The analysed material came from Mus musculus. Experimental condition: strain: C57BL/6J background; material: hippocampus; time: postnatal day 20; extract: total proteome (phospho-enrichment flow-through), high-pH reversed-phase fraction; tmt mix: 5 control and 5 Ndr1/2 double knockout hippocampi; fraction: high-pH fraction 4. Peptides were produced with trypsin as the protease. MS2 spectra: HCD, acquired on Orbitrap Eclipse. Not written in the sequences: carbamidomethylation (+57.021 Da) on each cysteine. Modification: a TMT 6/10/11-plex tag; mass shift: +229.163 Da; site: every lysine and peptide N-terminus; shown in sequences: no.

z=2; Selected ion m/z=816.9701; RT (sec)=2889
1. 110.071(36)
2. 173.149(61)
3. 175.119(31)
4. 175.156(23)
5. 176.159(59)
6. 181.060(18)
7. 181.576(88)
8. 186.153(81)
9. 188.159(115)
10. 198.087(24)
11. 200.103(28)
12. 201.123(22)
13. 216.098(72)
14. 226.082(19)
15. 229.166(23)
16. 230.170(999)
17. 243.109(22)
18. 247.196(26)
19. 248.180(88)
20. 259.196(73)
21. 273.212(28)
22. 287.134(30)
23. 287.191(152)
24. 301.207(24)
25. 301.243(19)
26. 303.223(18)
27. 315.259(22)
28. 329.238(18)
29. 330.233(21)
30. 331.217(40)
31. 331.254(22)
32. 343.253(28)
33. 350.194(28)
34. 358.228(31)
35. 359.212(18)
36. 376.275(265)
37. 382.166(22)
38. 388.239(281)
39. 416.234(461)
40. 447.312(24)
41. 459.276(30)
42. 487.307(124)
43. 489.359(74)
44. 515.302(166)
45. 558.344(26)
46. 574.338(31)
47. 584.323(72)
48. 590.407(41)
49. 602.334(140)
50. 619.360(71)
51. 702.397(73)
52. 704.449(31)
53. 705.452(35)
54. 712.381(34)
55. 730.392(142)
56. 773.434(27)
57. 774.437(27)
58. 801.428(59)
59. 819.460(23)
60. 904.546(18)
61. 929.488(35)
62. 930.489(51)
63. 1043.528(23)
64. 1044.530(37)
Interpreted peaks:
y1 +K 376.275
y2 +L 489.359
y3 +T 590.407
y4 +N 704.449
b1 +G 287.191
b2 +E 416.234
b3 +V 515.302
b4 +S 602.334
b5 +Q 730.392
b6 +A 801.428
b7 +Q 929.488
b8 +N 1043.528
b4-H2O 584.323
b5-H2O 712.381
a1 259.196
a2 388.239
a3 487.307
a4 574.338
a5 702.397
a6 773.434
internal-SQ-H2O 198.087
internal-QA 200.103
internal-SQ 216.098
internal-QN 243.109
internal-SQA 287.134
intact tag 230.170
a6 M+1 774.437
Best candidate: GEVSQAQNTLK
Estimated probability: 0.99
Runners-up: none
Monoisotopic mass: 1631.9248 Da
Explained intensity: 72%
Taxon: Mus musculus
Observed mass: 1631.926 Da
Stretches of unproven order: none